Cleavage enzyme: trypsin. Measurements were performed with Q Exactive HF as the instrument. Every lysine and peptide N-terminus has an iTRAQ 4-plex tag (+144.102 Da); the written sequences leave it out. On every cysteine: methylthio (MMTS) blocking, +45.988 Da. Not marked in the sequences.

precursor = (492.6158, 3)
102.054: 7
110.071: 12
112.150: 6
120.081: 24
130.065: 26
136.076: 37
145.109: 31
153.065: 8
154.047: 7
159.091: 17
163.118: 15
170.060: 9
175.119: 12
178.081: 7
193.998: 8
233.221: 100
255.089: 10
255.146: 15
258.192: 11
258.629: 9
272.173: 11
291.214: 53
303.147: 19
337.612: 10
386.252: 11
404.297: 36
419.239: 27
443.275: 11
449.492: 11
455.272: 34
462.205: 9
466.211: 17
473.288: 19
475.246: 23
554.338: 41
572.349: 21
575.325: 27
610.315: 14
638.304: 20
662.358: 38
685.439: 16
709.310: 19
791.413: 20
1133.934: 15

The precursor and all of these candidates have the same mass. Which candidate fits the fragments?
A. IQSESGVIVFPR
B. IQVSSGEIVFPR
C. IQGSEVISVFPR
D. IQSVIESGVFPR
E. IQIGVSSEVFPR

D fits best. Matches (b and y ions) = 6 for A, 6 for B, 6 for C, 11 for D and 5 for E.

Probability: 99%
Peaks accounted for:
mz,ion
102.054,E immonium
120.081,F immonium
145.109,whole tag
175.119,y1
255.146,y2-NH3
258.192,b1
272.173,y2
386.252,b2
419.239,y3
455.272,b3-H2O
473.288,b3
554.338,b4-H2O
572.349,b4
575.325,y5
662.358,y6
685.439,b5
791.413,y7